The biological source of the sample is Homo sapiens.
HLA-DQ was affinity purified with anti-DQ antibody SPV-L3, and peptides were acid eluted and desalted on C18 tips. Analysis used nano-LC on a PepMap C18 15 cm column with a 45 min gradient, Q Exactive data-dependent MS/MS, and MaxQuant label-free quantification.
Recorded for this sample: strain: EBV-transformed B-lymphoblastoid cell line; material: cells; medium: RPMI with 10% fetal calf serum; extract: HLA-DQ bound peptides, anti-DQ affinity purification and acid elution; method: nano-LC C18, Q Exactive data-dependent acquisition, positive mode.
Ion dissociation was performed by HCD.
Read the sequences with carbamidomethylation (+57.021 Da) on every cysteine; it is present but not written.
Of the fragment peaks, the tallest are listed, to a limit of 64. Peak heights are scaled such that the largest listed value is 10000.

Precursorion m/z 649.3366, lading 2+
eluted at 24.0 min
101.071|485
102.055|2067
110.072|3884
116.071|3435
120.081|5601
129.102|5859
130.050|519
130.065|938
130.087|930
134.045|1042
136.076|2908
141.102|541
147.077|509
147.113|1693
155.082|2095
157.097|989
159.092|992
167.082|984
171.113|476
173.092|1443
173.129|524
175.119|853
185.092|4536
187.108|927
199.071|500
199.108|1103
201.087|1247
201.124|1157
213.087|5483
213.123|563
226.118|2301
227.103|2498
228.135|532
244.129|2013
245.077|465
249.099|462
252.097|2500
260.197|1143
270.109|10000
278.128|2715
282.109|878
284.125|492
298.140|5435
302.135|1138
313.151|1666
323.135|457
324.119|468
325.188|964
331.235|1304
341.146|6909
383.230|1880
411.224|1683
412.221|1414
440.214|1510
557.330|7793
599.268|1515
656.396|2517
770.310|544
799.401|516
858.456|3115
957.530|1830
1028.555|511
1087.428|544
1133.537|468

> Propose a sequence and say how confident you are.
* DPGAVSDVPEAIK 0.99

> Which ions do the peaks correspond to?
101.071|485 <unassigned>
102.055|2067 <immonium E>
110.072|3884 <unassigned>
116.071|3435 <unassigned>
120.081|5601 <unassigned>
129.102|5859 <y1-H2O>
130.050|519 <unassigned>
130.065|938 <unassigned>
130.087|930 <y1-NH3>
134.045|1042 <unassigned>
136.076|2908 <unassigned>
141.102|541 <unassigned>
147.077|509 <unassigned>
147.113|1693 <y1>
155.082|2095 <internal PG>
157.097|989 <unassigned>
159.092|992 <unassigned>
167.082|984 <unassigned>
171.113|476 <internal AV>
173.092|1443 <internal EA-CO>
173.129|524 <unassigned>
175.119|853 <unassigned>
185.092|4536 <a2>
187.108|927 <internal VS>
199.071|500 <unassigned>
199.108|1103 <internal PE-CO>
201.087|1247 <internal EA>
201.124|1157 <unassigned>
213.087|5483 <b2>
213.123|563 <unassigned>
226.118|2301 <internal PGA>
227.103|2498 <internal PE>
228.135|532 <internal GAV>
244.129|2013 <unassigned>
245.077|465 <unassigned>
249.099|462 <unassigned>
252.097|2500 <b3-H2O>
260.197|1143 <y2>
270.109|10000 <b3>
278.128|2715 <unassigned>
282.109|878 <unassigned>
284.125|492 <internal VSD-H2O>
298.140|5435 <internal PEA>
302.135|1138 <internal VSD>
313.151|1666 <a4>
323.135|457 <b4-H2O>
324.119|468 <unassigned>
325.188|964 <internal PGAV>
331.235|1304 <y3>
341.146|6909 <b4>
383.230|1880 <unassigned>
411.224|1683 <internal PEAI>
412.221|1414 <a5>
440.214|1510 <b5>
557.330|7793 <y5>
599.268|1515 <unassigned>
656.396|2517 <y6>
770.310|544 <unassigned>
799.401|516 <unassigned>
858.456|3115 <y8>
957.530|1830 <y9>
1028.555|511 <y10>
1087.428|544 <unassigned>
1133.537|468 <unassigned>